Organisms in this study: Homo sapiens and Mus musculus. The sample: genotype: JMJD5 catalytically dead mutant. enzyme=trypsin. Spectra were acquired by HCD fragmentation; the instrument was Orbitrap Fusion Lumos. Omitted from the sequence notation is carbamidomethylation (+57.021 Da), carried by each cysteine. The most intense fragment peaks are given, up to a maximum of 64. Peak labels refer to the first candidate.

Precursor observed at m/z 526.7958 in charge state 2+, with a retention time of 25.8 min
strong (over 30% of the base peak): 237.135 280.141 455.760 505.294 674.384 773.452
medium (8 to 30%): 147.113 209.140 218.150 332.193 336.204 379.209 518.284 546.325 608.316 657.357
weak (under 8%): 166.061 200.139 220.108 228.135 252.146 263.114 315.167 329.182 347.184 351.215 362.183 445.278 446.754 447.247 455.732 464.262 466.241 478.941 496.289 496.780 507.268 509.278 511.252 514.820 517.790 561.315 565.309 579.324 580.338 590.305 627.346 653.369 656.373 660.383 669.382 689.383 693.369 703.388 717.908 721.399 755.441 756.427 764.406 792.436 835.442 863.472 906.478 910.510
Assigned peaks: 147.113 y1, 218.150 y2, 332.193 y3, 445.278 y4, 546.325 y5, 674.384 y6, 773.452 y7, 910.510 y8, 455.760 y8++, 280.141 b2, 379.209 b3, 507.268 b4, 608.316 b5, 721.399 b6, 835.442 b7, 906.478 b8, 200.139 y2-H2O, 315.167 y3-NH3, 656.373 y6-H2O, 657.357 y6-NH3, 329.182 y6-NH3++, 755.441 y7-H2O, 756.427 y7-NH3, 446.754 y8-H2O++, 447.247 y8-NH3++, 590.305 b5-H2O, 703.388 b6-H2O, 252.146 a2, 351.215 a3, 517.790 precursor-H2O++, 518.284 precursor-NH3++, 209.140 int. HV-CO, 228.135 int. VQ, 237.135 int. HV, 466.241 int. HVQT
Sequence: (carb)-VHVQTINAK
Confidence: strong, 85%
Mods: carbamylation on the N-terminus | Error: -0.4 ppm | Intensity explained: 77% | Protein: HAUS augmin-like complex subunit 2 (HAUS2, Q9NVX0) | Location: 227-235 | Order not shown by the fragments: none